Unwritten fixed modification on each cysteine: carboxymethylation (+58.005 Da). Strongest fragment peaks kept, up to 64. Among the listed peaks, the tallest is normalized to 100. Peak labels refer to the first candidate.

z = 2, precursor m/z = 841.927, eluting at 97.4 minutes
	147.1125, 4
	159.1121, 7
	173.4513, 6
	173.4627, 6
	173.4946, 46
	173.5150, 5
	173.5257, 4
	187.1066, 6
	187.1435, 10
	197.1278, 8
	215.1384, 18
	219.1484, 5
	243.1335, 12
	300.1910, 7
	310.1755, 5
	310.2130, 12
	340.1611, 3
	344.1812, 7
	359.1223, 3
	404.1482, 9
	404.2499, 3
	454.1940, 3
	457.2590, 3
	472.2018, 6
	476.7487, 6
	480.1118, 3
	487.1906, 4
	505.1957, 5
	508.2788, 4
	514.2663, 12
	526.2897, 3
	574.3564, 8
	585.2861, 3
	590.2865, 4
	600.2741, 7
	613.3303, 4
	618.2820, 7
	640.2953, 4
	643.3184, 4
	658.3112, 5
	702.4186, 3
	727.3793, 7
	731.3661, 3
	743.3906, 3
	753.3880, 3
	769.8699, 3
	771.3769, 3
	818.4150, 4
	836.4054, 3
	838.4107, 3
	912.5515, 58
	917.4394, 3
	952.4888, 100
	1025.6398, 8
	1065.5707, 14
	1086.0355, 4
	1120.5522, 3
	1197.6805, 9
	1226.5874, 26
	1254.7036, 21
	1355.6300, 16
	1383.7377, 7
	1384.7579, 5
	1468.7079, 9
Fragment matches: 147.11: y1 +K | 310.18: y2 +Y | 514.27: y4 +GF | 613.33: y5 +V | 727.38: y6 +N | 952.49: y8 +PQ | 476.75: y8^2 | 1065.57: y9 +L | 1355.63: y11 +EC | 1468.71: y12 +L | 215.14: b2 +IT | 457.26: b4 +LE | 618.28: b5 +C | 731.37: b6 +L | 1226.59: b11 | 838.41: y7-NH3 | 197.13: b2-H2O | 310.21: b3-H2O | 600.27: b5-H2O | 187.14: a2 | 590.29: a5 | 243.13: internal-LE | 340.16: internal-PQN | 344.18: internal-TLE | 404.15: internal-LEC | 505.20: internal-TLEC | 643.32: internal-PQNVGF
Matches: {"ITLECLPQNVGFYK": "99%"}
Formula: C77H119N17O23S
Matched intensity: 53%
Bonds covered: 11 of 13
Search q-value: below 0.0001
Observed mass: 1681.839 Da

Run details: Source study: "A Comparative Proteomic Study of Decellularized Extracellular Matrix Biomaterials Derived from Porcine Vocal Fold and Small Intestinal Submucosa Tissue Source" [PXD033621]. Sampled organism(s): Sus scrofa. Sample conditions: material: vocal fold; treatment: native (not decellularized). The enzyme used for digestion was trypsin. Instrument = Orbitrap Fusion.